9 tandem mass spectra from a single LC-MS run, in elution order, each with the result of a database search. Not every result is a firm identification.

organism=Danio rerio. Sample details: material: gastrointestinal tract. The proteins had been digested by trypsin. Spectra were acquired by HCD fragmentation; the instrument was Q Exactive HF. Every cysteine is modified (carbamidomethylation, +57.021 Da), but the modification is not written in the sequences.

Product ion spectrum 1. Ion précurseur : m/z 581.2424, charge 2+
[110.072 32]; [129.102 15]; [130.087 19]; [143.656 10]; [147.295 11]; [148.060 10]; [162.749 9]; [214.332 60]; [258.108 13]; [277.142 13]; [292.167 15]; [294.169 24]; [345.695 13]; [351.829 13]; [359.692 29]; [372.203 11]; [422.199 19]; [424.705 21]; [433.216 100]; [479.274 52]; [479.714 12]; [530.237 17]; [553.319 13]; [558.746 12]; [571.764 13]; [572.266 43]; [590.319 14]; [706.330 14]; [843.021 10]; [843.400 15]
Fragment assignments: y4 = 572.266, y7 = 843.400, y7^2 = 422.199, y1-H2O = 129.102, y1-NH3 = 130.087, y2-H2O = 292.167
Suggested sequence: [Acetyl]-M[Oxidation]EGDVDFYK
Match confidence: 0.90
Elemental formula: C51H72N10O19S; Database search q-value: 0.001; Organism: Danio rerio; Order taken from the database: M1-E2, G3-V5, D6-K9

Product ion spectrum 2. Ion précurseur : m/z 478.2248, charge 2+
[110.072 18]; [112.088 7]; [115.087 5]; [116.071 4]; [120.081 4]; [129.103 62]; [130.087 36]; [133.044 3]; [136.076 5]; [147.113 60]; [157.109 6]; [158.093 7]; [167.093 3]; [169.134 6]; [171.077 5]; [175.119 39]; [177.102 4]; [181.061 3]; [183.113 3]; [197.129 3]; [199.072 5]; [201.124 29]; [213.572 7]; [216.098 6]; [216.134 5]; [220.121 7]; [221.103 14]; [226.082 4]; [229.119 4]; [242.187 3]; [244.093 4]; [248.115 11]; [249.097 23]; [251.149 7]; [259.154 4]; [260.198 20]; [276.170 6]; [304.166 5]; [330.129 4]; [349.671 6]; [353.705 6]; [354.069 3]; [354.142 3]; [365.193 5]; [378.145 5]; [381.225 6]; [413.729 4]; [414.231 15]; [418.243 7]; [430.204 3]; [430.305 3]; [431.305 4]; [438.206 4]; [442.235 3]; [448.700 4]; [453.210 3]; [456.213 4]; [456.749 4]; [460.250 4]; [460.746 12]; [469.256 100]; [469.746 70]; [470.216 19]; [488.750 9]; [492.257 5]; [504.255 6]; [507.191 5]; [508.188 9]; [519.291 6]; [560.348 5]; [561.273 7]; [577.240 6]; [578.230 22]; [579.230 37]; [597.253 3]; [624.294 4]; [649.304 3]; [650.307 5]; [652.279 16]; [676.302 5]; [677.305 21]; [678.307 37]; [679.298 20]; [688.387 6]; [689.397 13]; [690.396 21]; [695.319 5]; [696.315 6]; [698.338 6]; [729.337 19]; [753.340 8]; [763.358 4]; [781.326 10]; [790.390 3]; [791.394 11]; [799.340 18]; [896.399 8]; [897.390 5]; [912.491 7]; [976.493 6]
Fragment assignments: y1 = 175.119, y2 = 304.166, y6 = 799.340, b4 = 492.257, b5 = 652.279, b6 = 781.326, y1-H2O = 157.109, y1-NH3 = 158.093, a5 = 624.294, a6 = 753.340, imm. R-NH3 = 112.088, imm. F = 120.081, imm. C(cam) = 133.044
Suggested sequence: RFSTCER
Match confidence: 0.80
Also possible: another sequence or form 0.20

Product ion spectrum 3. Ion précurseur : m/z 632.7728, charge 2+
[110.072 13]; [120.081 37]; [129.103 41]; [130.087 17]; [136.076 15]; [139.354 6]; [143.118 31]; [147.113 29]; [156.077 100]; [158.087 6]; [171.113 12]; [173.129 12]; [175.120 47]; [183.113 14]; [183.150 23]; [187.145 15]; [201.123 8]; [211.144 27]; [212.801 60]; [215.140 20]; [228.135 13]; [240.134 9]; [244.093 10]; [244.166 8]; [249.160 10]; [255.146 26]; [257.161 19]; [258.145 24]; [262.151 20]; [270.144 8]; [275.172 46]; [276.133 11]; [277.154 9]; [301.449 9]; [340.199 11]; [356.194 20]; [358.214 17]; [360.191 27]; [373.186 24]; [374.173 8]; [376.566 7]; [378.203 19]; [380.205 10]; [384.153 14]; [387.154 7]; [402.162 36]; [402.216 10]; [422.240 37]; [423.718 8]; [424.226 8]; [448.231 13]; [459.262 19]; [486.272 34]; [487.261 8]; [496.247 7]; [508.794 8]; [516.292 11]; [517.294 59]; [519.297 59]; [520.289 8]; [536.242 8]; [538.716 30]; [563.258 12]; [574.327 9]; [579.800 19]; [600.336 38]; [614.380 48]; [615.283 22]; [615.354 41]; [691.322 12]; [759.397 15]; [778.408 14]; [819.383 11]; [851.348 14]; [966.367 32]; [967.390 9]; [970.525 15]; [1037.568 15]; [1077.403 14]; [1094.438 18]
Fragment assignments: y1 = 175.120, y3 = 448.231, y4 = 563.258, y5 = 691.322, y6 = 851.348, y7 = 966.367, y8 = 1094.438, b2 = 171.113, y8-NH3 = 1077.403, y8-H2O^2 = 538.716, a2 = 143.118
Suggested sequence: AVQDCQDSWR
Match confidence: 0.90
Elemental formula: C51H77N17O19S; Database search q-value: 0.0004; Organism: Danio rerio; Order taken from the database: A1-V2, S8-W9

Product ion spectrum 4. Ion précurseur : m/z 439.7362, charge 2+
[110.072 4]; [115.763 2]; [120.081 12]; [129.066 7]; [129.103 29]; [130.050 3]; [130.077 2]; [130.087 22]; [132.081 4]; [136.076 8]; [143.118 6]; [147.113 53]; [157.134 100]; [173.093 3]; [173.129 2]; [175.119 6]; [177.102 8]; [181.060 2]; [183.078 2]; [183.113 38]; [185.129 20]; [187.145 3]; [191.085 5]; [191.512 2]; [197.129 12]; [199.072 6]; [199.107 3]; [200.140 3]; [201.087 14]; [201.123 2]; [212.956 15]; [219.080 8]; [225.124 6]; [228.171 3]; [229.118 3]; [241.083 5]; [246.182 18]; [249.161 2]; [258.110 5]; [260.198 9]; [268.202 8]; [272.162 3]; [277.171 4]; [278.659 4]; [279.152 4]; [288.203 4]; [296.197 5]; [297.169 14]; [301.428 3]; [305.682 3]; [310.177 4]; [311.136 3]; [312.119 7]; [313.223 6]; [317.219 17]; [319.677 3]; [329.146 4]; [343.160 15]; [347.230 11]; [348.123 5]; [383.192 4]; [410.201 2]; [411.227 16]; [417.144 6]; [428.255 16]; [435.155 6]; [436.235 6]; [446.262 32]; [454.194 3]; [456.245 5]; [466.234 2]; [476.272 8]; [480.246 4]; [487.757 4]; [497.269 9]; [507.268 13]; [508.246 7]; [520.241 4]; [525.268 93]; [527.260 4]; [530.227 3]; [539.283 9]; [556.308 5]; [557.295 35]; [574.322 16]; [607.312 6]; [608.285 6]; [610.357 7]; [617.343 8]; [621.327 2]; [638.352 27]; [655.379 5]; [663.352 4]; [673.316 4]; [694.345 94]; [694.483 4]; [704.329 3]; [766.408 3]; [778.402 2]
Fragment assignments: y1 = 147.113, y2 = 260.198, y3 = 347.230, y4 = 476.272, y5 = 607.312, y6 = 694.345, b2 = 185.129, b3 = 272.162, y1-H2O = 129.103, y1-NH3 = 130.087, a2 = 157.134, SME internal = 348.123, SMES internal = 435.155
Suggested sequence: AISMESLK
Match confidence: 0.99
Elemental formula: C37H67N9O13S; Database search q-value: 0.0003; Organism: Danio rerio; Order taken from the database: A1-I2

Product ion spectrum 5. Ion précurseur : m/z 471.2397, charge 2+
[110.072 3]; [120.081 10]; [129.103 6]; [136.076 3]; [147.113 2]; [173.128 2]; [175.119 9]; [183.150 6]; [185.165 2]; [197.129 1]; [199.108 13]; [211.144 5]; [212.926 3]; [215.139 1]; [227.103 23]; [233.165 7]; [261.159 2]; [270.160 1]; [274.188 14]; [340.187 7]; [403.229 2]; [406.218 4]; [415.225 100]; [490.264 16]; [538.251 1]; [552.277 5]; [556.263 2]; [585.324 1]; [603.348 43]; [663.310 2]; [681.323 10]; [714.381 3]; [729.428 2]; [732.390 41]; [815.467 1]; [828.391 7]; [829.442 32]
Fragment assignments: y1 = 175.119, y4 = 552.277, y5 = 681.323, y6 = 828.391, b2 = 261.159, y5-H2O = 663.310, a2 = 233.165, imm. F = 120.081, imm. Y = 136.076
Suggested sequence: IFEYVDR
Match confidence: 0.90
Elemental formula: C44H64N10O13; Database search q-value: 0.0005; Organism: Danio rerio; Order taken from the database: Y4-D6
Probable second peptide in the scan: IPELSEVR (2+, m/z 471.77): b2 = 211.144, y2 = 274.188, b3 = 340.187, y3 = 403.229, y4 = 490.264, y5 = 603.348, y6 = 732.390, y7 = 829.442

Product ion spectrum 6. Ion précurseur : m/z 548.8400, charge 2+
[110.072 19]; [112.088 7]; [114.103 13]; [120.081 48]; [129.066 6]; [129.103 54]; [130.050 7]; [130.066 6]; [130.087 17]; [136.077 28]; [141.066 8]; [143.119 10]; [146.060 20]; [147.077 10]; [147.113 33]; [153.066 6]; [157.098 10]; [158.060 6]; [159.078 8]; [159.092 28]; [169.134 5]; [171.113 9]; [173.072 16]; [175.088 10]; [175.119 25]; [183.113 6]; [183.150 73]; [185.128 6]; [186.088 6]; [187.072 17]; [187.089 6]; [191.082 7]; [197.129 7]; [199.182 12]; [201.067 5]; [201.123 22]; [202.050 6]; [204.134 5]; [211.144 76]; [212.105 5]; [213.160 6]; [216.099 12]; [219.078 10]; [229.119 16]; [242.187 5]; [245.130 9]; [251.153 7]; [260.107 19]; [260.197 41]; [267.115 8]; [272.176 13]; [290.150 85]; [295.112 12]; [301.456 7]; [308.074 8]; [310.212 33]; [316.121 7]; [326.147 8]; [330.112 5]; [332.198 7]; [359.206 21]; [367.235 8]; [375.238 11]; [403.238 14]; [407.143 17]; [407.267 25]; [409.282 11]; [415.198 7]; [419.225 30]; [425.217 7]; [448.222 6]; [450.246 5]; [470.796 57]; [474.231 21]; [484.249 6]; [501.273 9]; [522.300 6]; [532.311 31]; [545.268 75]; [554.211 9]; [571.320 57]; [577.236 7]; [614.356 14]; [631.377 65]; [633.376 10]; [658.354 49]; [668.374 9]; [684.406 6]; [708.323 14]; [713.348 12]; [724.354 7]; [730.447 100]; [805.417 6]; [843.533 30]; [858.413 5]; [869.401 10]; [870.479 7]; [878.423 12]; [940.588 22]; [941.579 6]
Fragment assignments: y1 = 147.113, y2 = 204.134, y3 = 332.198, y4 = 419.225, y5 = 532.311, y6 = 631.377, y7 = 730.447, y8 = 843.533, y9 = 940.588, y9^2 = 470.796, b2 = 157.098, b4 = 367.235, y1-NH3 = 130.087, y6-NH3 = 614.356, a2 = 129.103, VPL internal = 310.212, VPLV internal = 409.282
Suggested sequence: GVPLVVISQGK
Match confidence: 0.99
Elemental formula: C50H89N13O14; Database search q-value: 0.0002; Organism: Danio rerio; Order taken from the database: G1-V2

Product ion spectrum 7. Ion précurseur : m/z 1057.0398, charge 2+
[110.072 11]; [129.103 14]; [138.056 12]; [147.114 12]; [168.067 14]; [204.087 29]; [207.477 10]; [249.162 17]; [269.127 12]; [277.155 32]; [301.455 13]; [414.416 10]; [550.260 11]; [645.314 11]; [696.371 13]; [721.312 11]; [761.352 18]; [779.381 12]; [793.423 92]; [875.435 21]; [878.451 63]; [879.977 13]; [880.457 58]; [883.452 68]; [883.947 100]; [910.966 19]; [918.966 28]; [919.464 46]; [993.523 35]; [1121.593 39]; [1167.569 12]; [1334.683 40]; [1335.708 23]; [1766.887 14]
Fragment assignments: y1 = 147.114, y6 = 696.371, y7 = 793.423, y8 = 880.457, y9 = 993.523, y10 = 1121.593, y17^2 = 883.452, y18^2 = 918.966, b2 = 277.155, b7 = 779.381, y1-H2O = 129.103, b7-H2O = 761.352, a2 = 249.162, PNG internal = 269.127, PSEHV internal = 550.260, imm. H = 110.072, y17^2 iso1 = 883.947, y18^2 iso1 = 919.464
Suggested sequence: YLAPNGYGGVQISPPSEHVK
Match confidence: 0.90
Elemental formula: C96H145N25O29; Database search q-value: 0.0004; Organism: Danio rerio; Order taken from the database: Y1-L2, P4-Y7, G8-V10, P15-V19

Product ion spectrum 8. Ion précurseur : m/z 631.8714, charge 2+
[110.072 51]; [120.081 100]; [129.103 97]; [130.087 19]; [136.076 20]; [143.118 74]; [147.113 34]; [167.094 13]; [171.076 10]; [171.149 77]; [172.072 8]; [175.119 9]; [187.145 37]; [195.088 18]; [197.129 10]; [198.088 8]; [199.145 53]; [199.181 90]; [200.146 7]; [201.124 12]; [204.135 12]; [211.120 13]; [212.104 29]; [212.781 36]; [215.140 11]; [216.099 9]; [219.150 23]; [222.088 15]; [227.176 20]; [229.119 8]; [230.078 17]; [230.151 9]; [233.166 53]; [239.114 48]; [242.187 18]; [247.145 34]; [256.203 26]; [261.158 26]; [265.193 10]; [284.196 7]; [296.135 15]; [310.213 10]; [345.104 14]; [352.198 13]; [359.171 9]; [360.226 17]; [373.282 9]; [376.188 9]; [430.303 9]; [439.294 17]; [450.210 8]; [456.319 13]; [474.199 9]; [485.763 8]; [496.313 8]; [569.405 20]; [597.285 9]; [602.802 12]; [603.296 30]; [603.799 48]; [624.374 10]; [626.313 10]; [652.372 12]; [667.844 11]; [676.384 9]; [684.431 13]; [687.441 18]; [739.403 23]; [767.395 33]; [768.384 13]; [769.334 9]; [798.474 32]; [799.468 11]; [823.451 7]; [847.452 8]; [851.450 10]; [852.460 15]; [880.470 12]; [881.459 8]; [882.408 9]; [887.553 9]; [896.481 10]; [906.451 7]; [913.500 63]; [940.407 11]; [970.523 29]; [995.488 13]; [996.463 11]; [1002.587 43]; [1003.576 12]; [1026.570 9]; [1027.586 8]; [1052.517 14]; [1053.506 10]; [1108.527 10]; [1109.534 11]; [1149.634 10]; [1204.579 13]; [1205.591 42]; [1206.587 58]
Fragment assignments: y1 = 147.113, y2 = 204.135, y4 = 360.226, y7 = 687.441, y9 = 887.553, b2 = 261.158, b3 = 376.188, b9 = 1002.587, y1-H2O = 129.103, y1-NH3 = 130.087, a2 = 233.166, imm. F = 120.081
Suggested sequence: LFDSLTLLVGGK
Match confidence: 0.99
Elemental formula: C59H99N13O17; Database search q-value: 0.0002; Organism: Danio rerio; Order taken from the database: L1-F2, S4-L5, T6-L8

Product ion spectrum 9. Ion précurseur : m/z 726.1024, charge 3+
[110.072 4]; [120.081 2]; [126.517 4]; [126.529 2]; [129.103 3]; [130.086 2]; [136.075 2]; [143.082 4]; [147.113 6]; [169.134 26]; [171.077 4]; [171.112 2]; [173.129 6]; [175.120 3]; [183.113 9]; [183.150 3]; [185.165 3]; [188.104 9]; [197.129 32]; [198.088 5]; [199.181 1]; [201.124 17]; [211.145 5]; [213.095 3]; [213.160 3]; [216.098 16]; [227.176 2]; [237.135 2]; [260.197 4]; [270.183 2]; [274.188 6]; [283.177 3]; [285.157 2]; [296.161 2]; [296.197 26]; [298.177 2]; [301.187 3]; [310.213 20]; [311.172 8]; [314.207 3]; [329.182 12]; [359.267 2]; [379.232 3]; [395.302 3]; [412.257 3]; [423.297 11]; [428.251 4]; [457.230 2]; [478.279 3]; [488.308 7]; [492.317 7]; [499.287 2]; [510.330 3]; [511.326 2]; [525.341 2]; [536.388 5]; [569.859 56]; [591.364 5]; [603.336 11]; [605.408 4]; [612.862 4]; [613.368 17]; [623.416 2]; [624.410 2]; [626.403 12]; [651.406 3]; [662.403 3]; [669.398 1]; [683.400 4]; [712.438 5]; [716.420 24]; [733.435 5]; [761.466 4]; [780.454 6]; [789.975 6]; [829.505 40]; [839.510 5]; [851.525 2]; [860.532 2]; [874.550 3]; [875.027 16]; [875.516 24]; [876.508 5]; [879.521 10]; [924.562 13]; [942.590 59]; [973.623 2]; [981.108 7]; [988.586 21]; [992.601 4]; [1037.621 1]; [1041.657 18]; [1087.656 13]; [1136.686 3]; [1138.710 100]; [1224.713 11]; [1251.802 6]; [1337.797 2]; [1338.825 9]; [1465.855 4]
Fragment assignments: y1 = 175.120, y2 = 274.188, y5 = 613.368, y6 = 712.438, y8 = 988.586, y9 = 1087.656, y10 = 1224.713, y10^2 = 612.862, y11 = 1337.797, y11^2 = 669.398, y13 = 1465.855, y13^2 = 733.435, y14^2 = 789.975, y16^2 = 875.027, y17^2 = 924.562, y18^2 = 981.108, b2 = 216.098, b3 = 329.182, b4 = 428.251, b5 = 499.287, b9 = 839.510, b13^2 = 651.406, b2-H2O = 198.088, b3-H2O = 311.172, a2 = 188.104, a3 = 301.187, VAV internal = 270.183, TLV-H2O internal = 296.197, VPL internal = 310.213, TLV internal = 314.207, imm. H = 110.072, imm. Y = 136.075
Suggested sequence: NTLVAVLGALHVLYVPLEVR
Match confidence: 0.99
Elemental formula: C102H170N26O26; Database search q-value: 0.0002; Organism: Danio rerio; Order taken from the database: N1-T2, G8-A9, P16-E18